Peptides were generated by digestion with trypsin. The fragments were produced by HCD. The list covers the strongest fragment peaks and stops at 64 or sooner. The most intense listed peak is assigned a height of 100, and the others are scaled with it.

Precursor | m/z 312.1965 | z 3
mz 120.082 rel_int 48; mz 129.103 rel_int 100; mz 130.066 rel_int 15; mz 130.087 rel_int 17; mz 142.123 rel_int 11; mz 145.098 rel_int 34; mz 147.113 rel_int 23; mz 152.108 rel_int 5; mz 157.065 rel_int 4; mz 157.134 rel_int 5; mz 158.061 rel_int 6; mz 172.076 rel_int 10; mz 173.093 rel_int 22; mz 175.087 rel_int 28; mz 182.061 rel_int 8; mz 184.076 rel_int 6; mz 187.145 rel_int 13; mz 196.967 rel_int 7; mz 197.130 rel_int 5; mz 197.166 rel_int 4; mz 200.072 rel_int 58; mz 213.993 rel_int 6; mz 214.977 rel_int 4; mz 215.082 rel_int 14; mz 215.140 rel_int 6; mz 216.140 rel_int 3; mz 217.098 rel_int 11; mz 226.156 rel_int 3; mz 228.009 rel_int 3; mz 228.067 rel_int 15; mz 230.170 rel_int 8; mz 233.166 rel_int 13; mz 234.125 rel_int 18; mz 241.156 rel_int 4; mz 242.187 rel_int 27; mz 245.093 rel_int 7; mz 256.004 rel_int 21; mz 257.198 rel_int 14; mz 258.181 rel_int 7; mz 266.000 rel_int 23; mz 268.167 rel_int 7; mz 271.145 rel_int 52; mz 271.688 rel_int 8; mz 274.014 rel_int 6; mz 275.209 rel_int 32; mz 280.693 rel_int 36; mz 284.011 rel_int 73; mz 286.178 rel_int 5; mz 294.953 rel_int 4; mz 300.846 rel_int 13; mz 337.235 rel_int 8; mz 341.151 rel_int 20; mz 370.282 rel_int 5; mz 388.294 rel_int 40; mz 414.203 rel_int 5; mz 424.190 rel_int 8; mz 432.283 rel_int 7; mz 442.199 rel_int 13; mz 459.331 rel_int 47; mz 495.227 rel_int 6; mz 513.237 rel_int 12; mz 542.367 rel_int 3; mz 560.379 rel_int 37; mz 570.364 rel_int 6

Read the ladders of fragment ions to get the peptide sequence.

The 3+ precursor at m/z 312.1965 corresponds to a neutral mass of 933.568 Da.

y series read C-terminus first; origin at water plus a proton (19.018):
y1 147.113: +128.095 = K
y2 275.209: +128.096 = K
y3 388.294: +113.085 = L/I
y4 459.331: +71.037 = A
y5 560.379: +101.048 = T
From: last y ion; to: whole peptide (MH+); difference: 374.20 = residues not identified by this step

Sequence with mass gaps: <374.20>TALKK. L = Leu or Ile.

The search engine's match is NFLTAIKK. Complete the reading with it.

NFL weighs 374.195, for the gap of 374.20.
Total: 933.565 Da calculated, 933.568 Da from the precursor.

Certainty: confident
Peak labels:
129.10: y1-H2O
120.08: imm. F
459.33: y4
388.29: y3
560.38: y5
280.69: y5++
275.21: y2
147.11: y1
234.13: a2
130.09: y1-NH3
257.20: y2-H2O
230.17: y4++
337.24: y6++
271.69: y5-H2O++
268.17: int(LTA-H2O)
245.09: b2-NH3
258.18: y2-NH3
286.18: int(LTA)
370.28: y3-H2O
542.37: y5-H2O